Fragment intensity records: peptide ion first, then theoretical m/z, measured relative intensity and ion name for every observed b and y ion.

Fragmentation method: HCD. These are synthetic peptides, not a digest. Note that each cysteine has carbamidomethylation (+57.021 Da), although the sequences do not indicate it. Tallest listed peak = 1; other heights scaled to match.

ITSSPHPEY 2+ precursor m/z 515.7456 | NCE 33
    182.081, 0.092 [y(1)]
    215.139, 0.490 [b(2)]
    311.124, 0.036 [y(2)]
    321.648, 0.010 [y(5)^2]
    365.164, 0.008 [y(6)^2]
    408.177, 1.000 [y(3)]
    459.204, 0.011 [y(8)^2]
    545.235, 0.222 [y(4)]
    623.315, 0.020 [b(6)]
    642.288, 0.685 [y(5)]
    729.320, 0.146 [y(6)]
    816.352, 0.984 [y(7)]
    849.410, 0.012 [b(8)]
    917.400, 0.985 [y(8)]

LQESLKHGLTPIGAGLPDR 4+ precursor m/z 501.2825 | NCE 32
    175.119, 0.255 [y(1)]
    194.103, 0.164 [y(3)^2]
    242.150, 0.186 [b(2)]
    250.645, 0.010 [y(4)^2]
    290.146, 0.040 [y(2)]
    371.193, 0.047 [b(3)]
    387.199, 1.000 [y(3)]
    402.228, 0.091 [b(11)^3]
    448.253, 0.020 [y(9)^2]
    458.225, 0.041 [b(4)]
    458.930, 0.035 [b(13)^3]
    500.283, 0.075 [y(4)]
    501.616, 0.101 [b(15)^3]
    503.788, 0.013 [b(9)^2]
    554.311, 0.174 [b(10)^2]
    555.319, 0.029 [y(11)^2]
    557.304, 0.306 [y(5)]
    571.309, 0.029 [b(5)]
    602.838, 0.057 [b(11)^2]
    628.341, 0.096 [y(6)]
    652.359, 0.021 [y(13)^2]
    659.380, 0.040 [b(12)^2]
    685.363, 0.487 [y(7)]
    687.891, 0.167 [b(13)^2]
    723.409, 0.053 [b(14)^2]
    751.920, 0.109 [b(15)^2]
    1006.568, 0.014 [b(9)]
    1107.616, 0.028 [b(10)]

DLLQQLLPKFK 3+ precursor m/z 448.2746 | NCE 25
    147.113, 0.041 [y(1)]
    229.118, 0.281 [b(2)]
    260.168, 0.053 [y(4)^2]
    294.181, 0.057 [y(2)]
    316.710, 0.050 [y(5)^2]
    342.202, 0.033 [b(3)]
    422.276, 0.010 [y(3)]
    437.281, 0.060 [y(7)^2]
    470.261, 0.014 [b(4)]
    501.311, 0.290 [y(8)^2]
    519.329, 0.477 [y(4)]
    557.853, 1.000 [y(9)^2]
    598.320, 0.082 [b(5)]
    614.395, 0.088 [y(10)^2]
    632.413, 0.121 [y(5)]
    711.404, 0.078 [b(6)]
    745.497, 0.123 [y(6)]
    873.556, 0.207 [y(7)]

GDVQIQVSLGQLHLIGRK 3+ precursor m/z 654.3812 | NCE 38
    147.113, 1.000 [y(1)]
    173.056, 0.135 [b(2)]
    272.124, 0.459 [b(3)]
    360.235, 0.445 [y(3)]
    362.235, 0.245 [y(6)^2]
    400.183, 0.188 [b(4)]
    473.319, 0.576 [y(4)]
    511.317, 0.281 [y(9)^2]
    513.267, 0.134 [b(5)]
    567.859, 0.123 [y(10)^2]
    586.404, 0.586 [y(5)]
    611.375, 0.472 [y(11)^2]
    660.909, 0.252 [y(12)^2]
    723.462, 0.771 [y(6)]
    724.938, 0.115 [y(13)^2]
    836.547, 0.427 [y(7)]
    845.510, 0.115 [y(15)^2]
    964.605, 0.136 [y(8)]
    1021.627, 0.710 [y(9)]
    1134.711, 0.171 [y(10)]
    1221.743, 0.686 [y(11)]
    1320.811, 0.186 [y(12)]

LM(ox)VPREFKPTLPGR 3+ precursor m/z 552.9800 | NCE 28
    175.119, 0.142 [y(1)]
    261.127, 0.309 [b(2)]
    272.166, 0.038 [y(5)^2]
    320.692, 0.794 [y(6)^2]
    329.193, 0.165 [y(3)]
    360.195, 0.081 [b(3)]
    384.740, 0.048 [y(7)^2]
    442.277, 0.087 [y(4)]
    458.274, 0.050 [y(8)^2]
    509.281, 0.206 [b(8)^2]
    543.325, 0.212 [y(5)]
    557.807, 0.075 [b(9)^2]
    608.331, 0.031 [b(10)^2]
    640.378, 1.000 [y(6)]
    649.372, 0.431 [y(11)^2]
    698.907, 0.376 [y(12)^2]
    742.392, 0.102 [b(6)]
    772.424, 0.148 [y(13)^2]
    889.460, 0.091 [b(7)]
    1017.555, 0.260 [b(8)]

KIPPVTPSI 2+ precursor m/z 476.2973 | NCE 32
    132.102, 0.195 [y(1)]
    219.134, 0.226 [y(2)]
    242.186, 0.140 [b(2)]
    316.187, 1.000 [y(3)]
    318.708, 0.017 [b(6)^2]
    339.239, 0.077 [b(3)]
    367.234, 0.038 [b(7)^2]
    417.234, 0.180 [y(4)]
    436.292, 0.016 [b(4)]
    535.360, 0.130 [b(5)]
    613.356, 0.103 [y(6)]
    636.408, 0.391 [b(6)]
    710.408, 0.562 [y(7)]
    820.493, 0.107 [b(8)]

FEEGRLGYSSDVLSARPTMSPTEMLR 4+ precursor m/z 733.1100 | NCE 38
    175.119, 0.783 [y(1)]
    277.118, 0.507 [b(2)]
    288.203, 0.096 [y(2)]
    310.145, 0.057 [b(5)^2]
    373.697, 0.112 [y(6)^2]
    406.161, 0.042 [b(3)]
    419.243, 0.336 [y(3)]
    548.286, 0.133 [y(4)]
    581.783, 0.065 [y(10)^2]
    619.283, 0.135 [b(5)]
    649.334, 0.239 [y(5)]
    659.834, 0.066 [y(11)^2]
    695.352, 0.172 [y(12)^2]
    732.367, 0.096 [b(6)]
    738.869, 0.866 [y(13)^2]
    746.387, 0.525 [y(6)]
    789.389, 0.177 [b(7)]
    795.411, 1.000 [y(14)^2]
    833.419, 0.241 [y(7)]
    842.093, 0.158 [y(23)^3]
    844.945, 0.547 [y(15)^2]
    885.107, 0.383 [y(24)^3]
    902.458, 0.284 [y(16)^2]
    928.121, 0.180 [y(25)^3]
    945.974, 0.162 [y(17)^2]
    952.452, 0.173 [b(8)]
    964.459, 0.123 [y(8)]
    983.487, 0.040 [b(18)^2]
    989.490, 0.205 [y(18)^2]
    1039.484, 0.042 [b(9)]
    1065.507, 0.117 [y(9)]
    1071.022, 0.035 [y(19)^2]
    1099.533, 0.148 [y(20)^2]
    1126.516, 0.032 [b(10)]
    1156.075, 0.066 [y(21)^2]
    1162.559, 0.806 [y(10)]
    1241.543, 0.503 [b(11)]
    1340.612, 0.034 [b(12)]

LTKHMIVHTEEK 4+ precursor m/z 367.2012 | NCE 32
    147.113, 1.000 [y(1)]
    276.155, 0.568 [y(2)]
    493.752, 0.322 [y(8)^2]
    506.246, 0.447 [y(4)]
    562.282, 0.542 [y(9)^2]
    643.305, 0.506 [y(5)]
    742.373, 0.426 [y(6)]
    855.457, 0.439 [y(7)]